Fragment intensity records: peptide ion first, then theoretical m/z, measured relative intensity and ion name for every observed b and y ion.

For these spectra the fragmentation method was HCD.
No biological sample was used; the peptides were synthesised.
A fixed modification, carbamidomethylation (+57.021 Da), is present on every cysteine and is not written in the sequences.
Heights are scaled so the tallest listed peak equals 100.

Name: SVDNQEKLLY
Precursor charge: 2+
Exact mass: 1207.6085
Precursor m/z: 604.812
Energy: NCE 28
m/z (Th)	RA	Ion
182.0812	64	y1
187.1077	31	b2
295.1652	24	y2
302.1347	9	b3
401.1905	4	b7(2+)
416.1776	4	b4
457.7325	9	b8(2+)
514.2745	2	b9(2+)
536.3442	9	y4
544.2361	7	b5
665.3868	11	y5
673.2787	12	b6
793.4454	6	y6
801.3737	24	b7
907.4883	10	y7
914.4578	100	b8
1022.5153	39	y8
1027.5419	38	b9

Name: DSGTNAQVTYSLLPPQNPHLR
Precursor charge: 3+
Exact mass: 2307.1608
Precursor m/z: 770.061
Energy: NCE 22
m/z (Th)	RA	Ion
203.0663	4	b2
361.1354	3	b4
479.7645	100	y8(2+)
536.3065	7	y9(2+)
546.2155	4	b6
768.4201	8	y13(2+)
817.9543	16	y14(2+)
861.4689	7	y7
881.9836	14	y15(2+)
917.5021	15	y16(2+)
958.5217	75	y8
974.5236	21	y17(2+)
1025.0475	3	y18(2+)
1053.5582	14	y19(2+)
1124.4855	3	b11
1237.5696	8	b12
1350.6536	10	b13

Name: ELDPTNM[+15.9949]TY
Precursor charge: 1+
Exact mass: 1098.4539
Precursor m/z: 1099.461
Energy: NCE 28
m/z (Th)	RA	Ion
283.1288	1	y2
358.1609	3	b3
430.1642	7	y3
544.2072	17	y4
556.2613	3	b5
645.2549	3	y5
670.3043	8	b6
742.3076	100	y6
817.3397	19	b7
857.3345	16	y7
918.3873	11	b8

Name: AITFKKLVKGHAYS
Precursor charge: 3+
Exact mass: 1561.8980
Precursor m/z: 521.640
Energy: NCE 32
m/z (Th)	RA	Ion
106.0499	7	y1
185.1284	31	b2
269.1132	20	y2
286.1761	8	b3
340.1503	1	y3
381.2007	1	y7(2+)
401.7629	1	b7(2+)
437.7427	2	y8(2+)
477.2092	3	y4
501.7902	4	y9(2+)
515.3446	1	b9(2+)
534.2307	9	y5
565.8376	18	y10(2+)
612.3848	16	b11(2+)
639.3719	18	y11(2+)
647.9033	44	b12(2+)
662.3256	16	y6
689.4344	3	b6
689.8957	100	y12(2+)
729.4350	4	b13(2+)
746.4377	4	y13(2+)
761.3940	10	y7
802.5186	2	b7
874.4781	13	y8
901.5870	2	b8
1002.5731	12	y9
1130.6681	3	y10

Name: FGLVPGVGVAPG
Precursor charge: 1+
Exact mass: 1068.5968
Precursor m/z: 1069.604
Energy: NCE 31
m/z (Th)	RA	Ion
173.0921	9	y2
244.1292	14	y3
318.1812	51	b3
571.3239	28	b6
653.3617	100	y8
670.3923	17	b7
727.4138	23	b8
826.4822	13	b9
897.5193	22	b10

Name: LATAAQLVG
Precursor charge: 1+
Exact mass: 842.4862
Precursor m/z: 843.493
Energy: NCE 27
m/z (Th)	RA	Ion
175.1077	4	y2
286.1761	6	b3
288.1918	4	y3
357.2133	12	b4
416.2504	16	y4
428.2504	29	b5
487.2875	4	y5
556.3090	77	b6
659.3723	4	y7
669.3930	100	b7
768.4614	47	b8

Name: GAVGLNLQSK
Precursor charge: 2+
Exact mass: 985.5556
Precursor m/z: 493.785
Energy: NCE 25
m/z (Th)	RA	Ion
129.0659	6	b2
147.1128	2	y1
228.1343	16	b3
234.1448	8	y2
285.1557	8	b4
351.7109	2	y6(2+)
362.2034	5	y3
380.2216	1	y7(2+)
398.2398	5	b5
429.7558	46	y8(2+)
465.2744	1	y9(2+)
475.2875	7	y4
589.3304	25	y5
625.3668	2	b7
702.4145	17	y6
759.4359	100	y7
858.5043	12	y8

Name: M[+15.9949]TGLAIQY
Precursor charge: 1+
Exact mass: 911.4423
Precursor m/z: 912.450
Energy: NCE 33
m/z (Th)	RA	Ion
182.0812	1	y1
249.0903	100	b2
306.1118	49	b3
310.1397	25	y2
419.1959	72	b4
423.2238	4	y3
490.2330	93	b5
603.3171	15	b6
731.3756	4	b7